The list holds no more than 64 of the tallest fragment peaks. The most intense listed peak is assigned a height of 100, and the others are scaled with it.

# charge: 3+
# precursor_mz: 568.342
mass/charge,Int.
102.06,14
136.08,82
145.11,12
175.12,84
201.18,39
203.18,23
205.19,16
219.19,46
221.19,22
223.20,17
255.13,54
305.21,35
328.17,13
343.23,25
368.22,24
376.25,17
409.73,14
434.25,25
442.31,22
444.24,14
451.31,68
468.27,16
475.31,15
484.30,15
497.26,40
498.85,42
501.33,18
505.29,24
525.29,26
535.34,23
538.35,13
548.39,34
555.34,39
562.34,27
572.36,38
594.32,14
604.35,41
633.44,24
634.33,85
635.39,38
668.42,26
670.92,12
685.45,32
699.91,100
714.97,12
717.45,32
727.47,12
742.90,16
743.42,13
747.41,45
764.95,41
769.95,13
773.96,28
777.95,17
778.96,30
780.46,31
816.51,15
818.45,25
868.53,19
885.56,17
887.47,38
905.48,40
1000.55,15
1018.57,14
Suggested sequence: [iTRAQ8plex]-EAELASLLAAVRR - almost certain
Elemental formula: C67[13C]7H131N22[15N]O22
Calculated monoisotopic mass: 1702.0044 Da
Intensity explained: 43%
Backbone bonds with an ion: 10 of 12
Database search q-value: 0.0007
Source protein: Pyrroline-5-carboxylate reductase catalytic N-terminal domain-containing protein (PTTT1_LOCUS29192, A0A8J9TPQ5)
Taxon: Phaeodactylum tricornutum
Stretches of unproven order: A10-R12
Fragment assignments: 175.12 y1; 501.33 y4; 572.36 y5; 685.45 y6; 343.23 y6 2+; 885.56 y8; 535.34 y10 2+; 635.39 y12 2+; 434.25 b1; 505.29 b2; 634.33 b3; 747.41 b4; 818.45 b5; 905.48 b6; 1018.57 b7; 764.95 b12 2+; 484.30 y4-NH3; 555.34 y5-NH3; 668.42 y6-NH3; 868.53 y8-NH3; 887.47 b6-H2O; 1000.55 b7-H2O; 562.34 p-H2O 3+; 102.06 E immonium; 305.21 intact tag

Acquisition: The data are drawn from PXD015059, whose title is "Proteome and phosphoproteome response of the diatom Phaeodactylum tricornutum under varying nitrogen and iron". The sample comes from Phaeodactylum tricornutum. Sample conditions: material: cells. The peptides come from proteins digested with trypsin. Data were collected on LTQ Orbitrap Velos.